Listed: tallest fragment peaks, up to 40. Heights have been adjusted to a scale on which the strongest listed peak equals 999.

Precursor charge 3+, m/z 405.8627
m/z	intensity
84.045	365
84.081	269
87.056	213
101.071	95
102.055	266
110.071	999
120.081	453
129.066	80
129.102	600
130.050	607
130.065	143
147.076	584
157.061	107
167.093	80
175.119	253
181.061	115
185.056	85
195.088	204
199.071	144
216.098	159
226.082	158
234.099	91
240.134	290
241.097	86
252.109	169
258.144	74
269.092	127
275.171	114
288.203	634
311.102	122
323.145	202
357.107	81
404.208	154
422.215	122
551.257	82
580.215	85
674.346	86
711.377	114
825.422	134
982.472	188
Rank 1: NEFGGHAVEKQ
Confidence: 0.99
Modifications: none
Theoretical neutral mass: 1214.5680 Da
Precursor mass error: -1.4 ppm
Backbone bonds with an ion: 4 of 10
Measured neutral mass: 1214.566 Da
Peak annotations:
immonium E-H2O: 84.045
immonium K-NH3: 84.081
a1+: 87.056
immonium Q: 101.071
immonium E: 102.055
immonium H: 110.071
immonium F: 120.081
y1-H2O+: 129.066
y1-NH3+: 130.050
y1+: 147.076
internal GH-CO: 167.093
internal GH: 195.088
a2+: 216.098
b2-H2O+: 226.082
internal GGH: 252.109
y2-NH3+: 258.144
y2+: 275.171
internal GGHA: 323.145
y6+: 711.377
y8+: 825.422

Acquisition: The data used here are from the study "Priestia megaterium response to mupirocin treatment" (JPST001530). Sample: Priestia megaterium NBRC 15308 = ATCC 14581. The digesting enzyme was trypsin. The mass spectrometer was Q Exactive.